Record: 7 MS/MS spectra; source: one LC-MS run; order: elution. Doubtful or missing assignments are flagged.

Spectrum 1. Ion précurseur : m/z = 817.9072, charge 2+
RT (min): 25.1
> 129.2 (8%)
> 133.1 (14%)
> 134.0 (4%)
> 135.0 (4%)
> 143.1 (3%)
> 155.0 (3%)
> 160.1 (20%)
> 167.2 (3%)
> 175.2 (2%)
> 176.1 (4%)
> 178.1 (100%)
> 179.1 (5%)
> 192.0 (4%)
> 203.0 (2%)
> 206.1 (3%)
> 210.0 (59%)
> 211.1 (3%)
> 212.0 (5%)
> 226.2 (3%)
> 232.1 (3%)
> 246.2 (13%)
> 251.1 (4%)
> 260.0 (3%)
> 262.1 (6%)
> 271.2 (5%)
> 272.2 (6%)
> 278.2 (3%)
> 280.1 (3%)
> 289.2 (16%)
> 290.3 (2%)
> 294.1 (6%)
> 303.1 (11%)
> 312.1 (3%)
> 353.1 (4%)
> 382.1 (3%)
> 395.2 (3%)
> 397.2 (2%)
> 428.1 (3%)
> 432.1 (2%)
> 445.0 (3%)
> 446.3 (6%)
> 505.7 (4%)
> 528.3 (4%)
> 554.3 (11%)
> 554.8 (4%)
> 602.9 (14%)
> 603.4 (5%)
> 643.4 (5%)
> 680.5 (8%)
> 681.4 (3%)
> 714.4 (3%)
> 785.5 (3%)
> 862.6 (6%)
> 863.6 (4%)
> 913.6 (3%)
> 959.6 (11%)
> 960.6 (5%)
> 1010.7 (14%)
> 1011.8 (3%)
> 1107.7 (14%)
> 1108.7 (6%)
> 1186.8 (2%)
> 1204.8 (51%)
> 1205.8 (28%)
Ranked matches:
1. AAC[Carbamidomethyl]KPPPGAAAGPAGDAR (secure)
Molecular formula: C68H111N23O22S | Monoisotopic mass: 1633.7995 Da | Error: +0.2 ppm | Observed mass: 1633.800 Da | Stretches of unproven order: A1-C3, G8-A9, G12-D16
Peak identities:
1204.8,y14
1205.8,y14 isotope
1107.7,y13
1010.7,y12
602.9,y14^2
246.2,y2
554.3,y13^2
303.1,b3
1108.7,y13 isotope
643.4,y7
1011.8,y12 isotope
714.4,y8
785.5,y9
913.6,y11
175.2,y1
1186.8,y14-H2O

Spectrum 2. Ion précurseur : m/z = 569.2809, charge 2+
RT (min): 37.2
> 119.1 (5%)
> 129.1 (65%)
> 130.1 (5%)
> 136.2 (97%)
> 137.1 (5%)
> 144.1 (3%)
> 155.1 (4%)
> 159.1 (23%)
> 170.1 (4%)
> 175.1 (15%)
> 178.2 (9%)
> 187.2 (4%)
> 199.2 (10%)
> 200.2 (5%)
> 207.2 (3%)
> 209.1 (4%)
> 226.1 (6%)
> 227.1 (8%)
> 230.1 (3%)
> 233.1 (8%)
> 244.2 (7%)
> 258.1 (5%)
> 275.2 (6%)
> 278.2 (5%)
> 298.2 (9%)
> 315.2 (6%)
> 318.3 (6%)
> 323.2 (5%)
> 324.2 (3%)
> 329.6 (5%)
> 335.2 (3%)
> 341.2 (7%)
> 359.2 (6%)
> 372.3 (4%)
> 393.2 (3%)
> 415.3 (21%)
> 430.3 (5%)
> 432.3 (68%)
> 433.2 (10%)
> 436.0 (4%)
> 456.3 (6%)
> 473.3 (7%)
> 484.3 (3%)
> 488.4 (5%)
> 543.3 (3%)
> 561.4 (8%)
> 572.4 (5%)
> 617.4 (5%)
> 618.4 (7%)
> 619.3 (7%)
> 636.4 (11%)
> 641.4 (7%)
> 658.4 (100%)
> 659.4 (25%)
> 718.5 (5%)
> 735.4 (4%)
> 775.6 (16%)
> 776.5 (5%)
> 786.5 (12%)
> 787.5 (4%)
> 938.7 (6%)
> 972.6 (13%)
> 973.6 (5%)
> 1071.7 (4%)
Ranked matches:
1. AGAYGTEALER (secure)
Molecular formula: C48H76N14O18 | Monoisotopic mass: 1136.5462 Da | Error: +0.9 ppm | Observed mass: 1136.547 Da | Stretches of unproven order: A1-G2, A3-Y4, A8-E10
Peak identities:
136.2,imm. Y
129.1,b2
775.6,y7
175.1,y1
776.5,y7 isotope
617.4,y5
718.5,y6
488.4,y4
335.2,a4

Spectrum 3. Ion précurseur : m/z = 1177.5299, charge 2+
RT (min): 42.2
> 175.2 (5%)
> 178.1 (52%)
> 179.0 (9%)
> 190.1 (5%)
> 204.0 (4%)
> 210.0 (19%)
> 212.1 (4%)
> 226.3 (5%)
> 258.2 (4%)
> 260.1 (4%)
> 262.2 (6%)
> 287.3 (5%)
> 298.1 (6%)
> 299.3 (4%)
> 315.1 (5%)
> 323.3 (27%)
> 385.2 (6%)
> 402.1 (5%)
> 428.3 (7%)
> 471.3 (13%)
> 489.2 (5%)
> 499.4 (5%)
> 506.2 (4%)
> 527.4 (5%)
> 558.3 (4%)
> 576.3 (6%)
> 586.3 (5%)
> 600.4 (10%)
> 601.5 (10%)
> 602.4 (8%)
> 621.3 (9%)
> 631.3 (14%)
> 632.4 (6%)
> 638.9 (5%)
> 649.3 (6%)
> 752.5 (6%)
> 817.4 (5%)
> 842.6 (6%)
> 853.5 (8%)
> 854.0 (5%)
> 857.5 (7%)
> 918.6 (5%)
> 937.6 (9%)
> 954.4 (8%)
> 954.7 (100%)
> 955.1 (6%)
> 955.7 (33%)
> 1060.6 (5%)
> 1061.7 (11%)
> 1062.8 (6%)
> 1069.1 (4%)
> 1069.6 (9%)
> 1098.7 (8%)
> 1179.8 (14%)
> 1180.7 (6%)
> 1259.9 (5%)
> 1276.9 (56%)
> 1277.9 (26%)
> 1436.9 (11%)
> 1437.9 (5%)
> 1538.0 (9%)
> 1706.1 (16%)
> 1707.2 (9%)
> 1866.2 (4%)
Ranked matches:
1. [Carbamidomethyl]-C[Carbamidomethyl]PSSC[Carbamidomethyl]PATC[Carbamidomethyl]PPKPPTC[Carbamidomethyl]APGVR (probable)
Molecular formula: C96H156N30O31S4 | Monoisotopic mass: 2353.0436 Da | Error: +0.7 ppm | Observed mass: 2353.045 Da | Stretches of unproven order: P2-S4, P6-A7, P11-K12, P14-C16, P18-R21
Peak identities:
954.7,y9
1276.9,y12
1277.9,y12 isotope
1706.1,y16
1179.8,y11
631.3,b5-H2O
471.3,b4-H2O
1436.9,y13
621.3,a5
1707.2,y16 isotope
937.6,y9-NH3
1538.0,y14
853.5,y16^2
428.3,y4
857.5,y8
649.3,b5
1180.7,y11 isotope
1437.9,y13 isotope
817.4,b7
918.6,b8
287.3,a2
499.4,y5
1259.9,y12-NH3
1060.6,b9-H2O
638.9,y12^2
1069.1,y20^2
1866.2,y17

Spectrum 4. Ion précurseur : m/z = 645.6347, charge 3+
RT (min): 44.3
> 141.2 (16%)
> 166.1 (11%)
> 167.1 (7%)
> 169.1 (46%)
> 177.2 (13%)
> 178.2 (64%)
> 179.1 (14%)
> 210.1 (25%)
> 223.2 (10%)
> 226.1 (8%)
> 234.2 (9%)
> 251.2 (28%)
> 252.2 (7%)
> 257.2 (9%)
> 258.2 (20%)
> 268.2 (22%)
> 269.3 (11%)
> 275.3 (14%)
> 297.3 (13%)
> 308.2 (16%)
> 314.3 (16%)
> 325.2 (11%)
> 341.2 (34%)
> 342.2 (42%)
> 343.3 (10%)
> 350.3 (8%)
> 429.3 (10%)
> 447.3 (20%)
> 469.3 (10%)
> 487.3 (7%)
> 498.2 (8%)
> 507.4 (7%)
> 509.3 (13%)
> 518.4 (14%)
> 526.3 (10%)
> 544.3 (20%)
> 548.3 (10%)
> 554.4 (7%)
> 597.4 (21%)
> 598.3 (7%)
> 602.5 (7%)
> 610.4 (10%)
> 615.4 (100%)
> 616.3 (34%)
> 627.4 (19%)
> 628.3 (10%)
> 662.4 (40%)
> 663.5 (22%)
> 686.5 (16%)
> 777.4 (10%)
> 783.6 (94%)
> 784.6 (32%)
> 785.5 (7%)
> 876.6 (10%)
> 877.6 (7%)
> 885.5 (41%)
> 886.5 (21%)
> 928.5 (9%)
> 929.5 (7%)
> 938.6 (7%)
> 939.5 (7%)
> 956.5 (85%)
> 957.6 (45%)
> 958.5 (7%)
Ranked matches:
1. FH[Carbamidomethyl]PDTDDAPVPAPAGDQK (uncertain)
2. [Carbamidomethyl]-FHPDTDDAPVPAPAGDQK (outside chance)
Observed mass: 1933.882 Da
Peak identities, taking the likeliest candidate:
615.4,y6
783.6,y8
956.5,b8
957.6,b8 isotope
342.2,b2
885.5,b7
616.3,y6 isotope
784.6,y8 isotope
886.5,b7 isotope
597.4,y6-H2O
447.3,y4
258.2,y2-NH3
627.4,a5
308.2,y6^2
686.5,y7
314.3,a2
518.4,y5
275.3,y2
928.5,a8
598.3,y6-H2O isotope
554.4,b4
938.6,b8-H2O

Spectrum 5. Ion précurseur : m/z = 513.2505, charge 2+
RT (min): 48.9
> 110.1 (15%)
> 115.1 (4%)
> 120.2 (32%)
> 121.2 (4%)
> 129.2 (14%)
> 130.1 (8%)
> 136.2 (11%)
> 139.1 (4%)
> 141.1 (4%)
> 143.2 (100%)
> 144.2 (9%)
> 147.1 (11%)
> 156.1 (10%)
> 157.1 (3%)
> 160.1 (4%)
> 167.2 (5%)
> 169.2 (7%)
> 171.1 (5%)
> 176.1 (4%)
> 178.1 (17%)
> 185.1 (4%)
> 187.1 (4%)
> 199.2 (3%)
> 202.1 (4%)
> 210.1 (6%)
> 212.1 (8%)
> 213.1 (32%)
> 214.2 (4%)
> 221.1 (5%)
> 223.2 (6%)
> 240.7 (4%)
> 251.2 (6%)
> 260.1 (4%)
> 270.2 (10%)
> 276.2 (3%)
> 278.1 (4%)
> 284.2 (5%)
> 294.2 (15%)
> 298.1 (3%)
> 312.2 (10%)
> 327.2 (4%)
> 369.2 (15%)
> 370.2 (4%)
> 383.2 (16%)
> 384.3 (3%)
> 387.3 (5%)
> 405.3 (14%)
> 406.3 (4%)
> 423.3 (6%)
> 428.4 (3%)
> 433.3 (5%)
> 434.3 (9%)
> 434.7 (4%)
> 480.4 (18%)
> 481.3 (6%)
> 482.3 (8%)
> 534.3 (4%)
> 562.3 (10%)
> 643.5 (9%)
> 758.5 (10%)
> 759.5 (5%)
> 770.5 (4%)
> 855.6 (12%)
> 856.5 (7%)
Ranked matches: no confident match
Observed mass: 1024.486 Da

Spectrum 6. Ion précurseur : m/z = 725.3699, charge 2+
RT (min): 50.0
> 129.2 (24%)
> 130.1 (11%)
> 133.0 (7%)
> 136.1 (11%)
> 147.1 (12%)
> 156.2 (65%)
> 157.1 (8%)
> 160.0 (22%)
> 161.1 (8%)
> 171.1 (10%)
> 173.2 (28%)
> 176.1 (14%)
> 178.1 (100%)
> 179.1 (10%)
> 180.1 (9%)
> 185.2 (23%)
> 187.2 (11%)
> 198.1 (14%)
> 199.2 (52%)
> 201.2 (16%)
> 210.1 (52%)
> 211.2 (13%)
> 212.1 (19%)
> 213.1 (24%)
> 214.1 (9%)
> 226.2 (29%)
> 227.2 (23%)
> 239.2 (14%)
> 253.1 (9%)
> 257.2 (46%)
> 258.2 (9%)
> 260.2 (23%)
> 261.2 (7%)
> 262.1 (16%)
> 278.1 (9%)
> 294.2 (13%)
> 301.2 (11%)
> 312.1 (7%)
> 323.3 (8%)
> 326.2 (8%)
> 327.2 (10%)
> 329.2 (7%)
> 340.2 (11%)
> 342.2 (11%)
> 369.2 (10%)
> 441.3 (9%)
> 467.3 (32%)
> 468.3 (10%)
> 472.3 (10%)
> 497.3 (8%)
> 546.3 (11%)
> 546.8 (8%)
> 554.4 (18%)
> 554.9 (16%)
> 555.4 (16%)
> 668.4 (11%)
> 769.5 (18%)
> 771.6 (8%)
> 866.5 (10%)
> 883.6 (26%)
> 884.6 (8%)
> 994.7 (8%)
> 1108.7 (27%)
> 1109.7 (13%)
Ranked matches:
1. LLDPQNTNSPLTH (secure)
Molecular formula: C62H100N18O22 | Monoisotopic mass: 1448.7260 Da | Error: -0.5 ppm | Observed mass: 1448.725 Da | Stretches of unproven order: P4-Q5, P10-L11
Peak identities:
156.2,y1
199.2,a2
257.2,y2
467.3,y4
1108.7,y10
883.6,y8
227.2,b2
554.4,y5
769.5,y7
554.9,y10^2
239.2,y2-H2O
1109.7,y10 isotope
342.2,b3
668.4,y6
866.5,y8-NH3
468.3,y4 isotope
884.6,y8 isotope

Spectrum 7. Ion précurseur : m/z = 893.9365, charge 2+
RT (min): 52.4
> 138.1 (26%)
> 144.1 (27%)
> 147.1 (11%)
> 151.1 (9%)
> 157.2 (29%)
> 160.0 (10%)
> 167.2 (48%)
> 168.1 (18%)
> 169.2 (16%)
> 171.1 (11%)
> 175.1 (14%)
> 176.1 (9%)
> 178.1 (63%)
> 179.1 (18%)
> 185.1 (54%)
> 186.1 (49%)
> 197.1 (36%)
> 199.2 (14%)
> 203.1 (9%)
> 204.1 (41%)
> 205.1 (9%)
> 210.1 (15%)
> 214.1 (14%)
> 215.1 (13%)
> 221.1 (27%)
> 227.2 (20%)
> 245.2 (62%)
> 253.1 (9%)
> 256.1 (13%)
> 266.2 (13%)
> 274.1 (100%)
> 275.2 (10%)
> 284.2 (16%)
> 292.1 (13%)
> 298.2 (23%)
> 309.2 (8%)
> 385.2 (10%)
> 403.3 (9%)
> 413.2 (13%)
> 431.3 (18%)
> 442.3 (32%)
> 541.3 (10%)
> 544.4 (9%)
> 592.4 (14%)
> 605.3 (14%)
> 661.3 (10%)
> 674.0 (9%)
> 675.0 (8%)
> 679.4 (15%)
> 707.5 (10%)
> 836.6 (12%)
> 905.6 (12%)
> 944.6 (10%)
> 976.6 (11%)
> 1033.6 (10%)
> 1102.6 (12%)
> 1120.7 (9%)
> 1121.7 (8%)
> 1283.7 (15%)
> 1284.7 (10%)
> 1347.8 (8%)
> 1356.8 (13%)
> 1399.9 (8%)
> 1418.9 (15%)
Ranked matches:
1. SPVFLYEDHTGKPAPE (secure)
Molecular formula: C82H119N19O26 | Monoisotopic mass: 1785.8574 Da | Error: +0.6 ppm | Observed mass: 1785.858 Da | Stretches of unproven order: S1-P2, E7-G11, K12-A14, P15-E16
Peak identities:
245.2,y2
185.1,b2
167.2,b2-H2O
157.2,a2
298.2,y3-H2O
227.2,y2-H2O
431.3,b4
284.2,b3
256.1,a3
1356.8,y12 or b12-H2O
413.2,y4 or b4-H2O
266.2,b3-H2O
836.6,b7 or y8
707.5,b6
541.3,y5
403.3,a4
544.4,b5

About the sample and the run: The protease here was trypsin. Fragmentation: HCD. Fragment tolerance: 0.5 m/z.